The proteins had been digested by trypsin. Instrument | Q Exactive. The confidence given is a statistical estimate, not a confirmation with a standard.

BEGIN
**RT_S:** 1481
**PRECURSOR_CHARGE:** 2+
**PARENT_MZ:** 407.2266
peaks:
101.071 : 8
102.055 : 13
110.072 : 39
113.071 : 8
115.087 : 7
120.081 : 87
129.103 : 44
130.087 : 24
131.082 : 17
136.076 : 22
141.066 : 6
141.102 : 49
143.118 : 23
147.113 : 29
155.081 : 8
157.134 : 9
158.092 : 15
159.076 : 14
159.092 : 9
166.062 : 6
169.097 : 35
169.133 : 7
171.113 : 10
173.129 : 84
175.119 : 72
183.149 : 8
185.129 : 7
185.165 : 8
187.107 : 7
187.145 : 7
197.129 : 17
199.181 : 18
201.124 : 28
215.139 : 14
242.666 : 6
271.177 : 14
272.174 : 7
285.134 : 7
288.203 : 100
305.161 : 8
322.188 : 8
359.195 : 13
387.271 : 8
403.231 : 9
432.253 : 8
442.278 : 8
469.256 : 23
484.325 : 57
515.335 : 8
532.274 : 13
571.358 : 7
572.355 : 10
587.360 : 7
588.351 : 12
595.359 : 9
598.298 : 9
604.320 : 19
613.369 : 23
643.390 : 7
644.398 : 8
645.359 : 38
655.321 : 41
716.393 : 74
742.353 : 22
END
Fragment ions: 102.055 imm. E | 141.102 a2+ | 158.092 y1-NH3+ | 169.097 b2+ | 175.119 y1+ | 271.177 y2-NH3+ | 288.203 y2+ | 532.274 y4+ | 645.359 y5+ | 716.393 y6+
Assignment: PALDELR - 50%; alternatively PAIDELR - 50%
Measured neutral mass: 812.439 Da